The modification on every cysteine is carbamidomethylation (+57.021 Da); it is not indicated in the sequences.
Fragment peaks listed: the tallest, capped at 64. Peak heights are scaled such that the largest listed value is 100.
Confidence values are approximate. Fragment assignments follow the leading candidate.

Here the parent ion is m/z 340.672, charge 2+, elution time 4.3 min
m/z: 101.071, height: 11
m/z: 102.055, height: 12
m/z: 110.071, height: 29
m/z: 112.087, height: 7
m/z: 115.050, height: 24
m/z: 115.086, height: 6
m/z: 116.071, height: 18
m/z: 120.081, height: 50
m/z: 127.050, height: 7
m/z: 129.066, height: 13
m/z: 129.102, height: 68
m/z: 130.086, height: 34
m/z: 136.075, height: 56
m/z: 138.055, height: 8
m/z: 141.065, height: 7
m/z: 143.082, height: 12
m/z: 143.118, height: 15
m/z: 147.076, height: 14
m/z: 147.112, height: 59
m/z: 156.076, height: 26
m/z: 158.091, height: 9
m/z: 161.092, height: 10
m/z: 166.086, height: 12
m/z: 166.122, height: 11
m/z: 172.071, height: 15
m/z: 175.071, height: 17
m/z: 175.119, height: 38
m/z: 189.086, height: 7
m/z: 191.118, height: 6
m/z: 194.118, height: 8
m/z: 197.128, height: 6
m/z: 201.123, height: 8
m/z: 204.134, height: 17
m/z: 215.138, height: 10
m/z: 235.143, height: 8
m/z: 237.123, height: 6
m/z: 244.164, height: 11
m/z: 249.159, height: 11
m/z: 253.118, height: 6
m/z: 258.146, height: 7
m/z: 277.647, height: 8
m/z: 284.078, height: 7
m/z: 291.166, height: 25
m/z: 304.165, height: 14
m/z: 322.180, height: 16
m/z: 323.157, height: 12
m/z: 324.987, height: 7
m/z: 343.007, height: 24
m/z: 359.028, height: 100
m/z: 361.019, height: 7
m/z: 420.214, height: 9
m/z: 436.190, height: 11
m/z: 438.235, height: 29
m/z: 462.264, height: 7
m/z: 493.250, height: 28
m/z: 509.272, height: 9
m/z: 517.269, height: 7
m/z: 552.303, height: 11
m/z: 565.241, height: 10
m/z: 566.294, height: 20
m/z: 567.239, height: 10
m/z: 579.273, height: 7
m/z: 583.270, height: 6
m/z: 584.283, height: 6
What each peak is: y1 at 147.112 | y2 at 204.134 | y3 at 291.166 | y4 at 438.235 | y5 at 509.272 | y6 at 566.294 | b2 at 115.050 | b3 at 172.071 | y1-H2O at 129.102 | y1-NH3 at 130.086 | immonium F at 120.081
First choice: GGGAFSGK
Assignment confidence: 0.99
Runners-up: none
PTMs: none
Theoretical neutral mass: 679.3289 Da
Bond coverage: 6 of 7
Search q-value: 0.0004
Precursor neutral mass: 679.329 Da
Residues the ladder does not order: none

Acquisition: The analysed material came from Arabidopsis thaliana. The study looks for proteins that interact with QQS in Arabidopsis anthers at flower stages 12-15. Anthers from plants overexpressing tagged QQS (35S:QQS-Flag or 35S:QQS-GFP) and from wild type were immunoprecipitated with anti-FLAG or anti-GFP and analysed by MS. Wild type serves as the background control for each tag. The enzyme used for digestion was trypsin. Fragmentation was carried out by HCD, with LTQ as the instrument.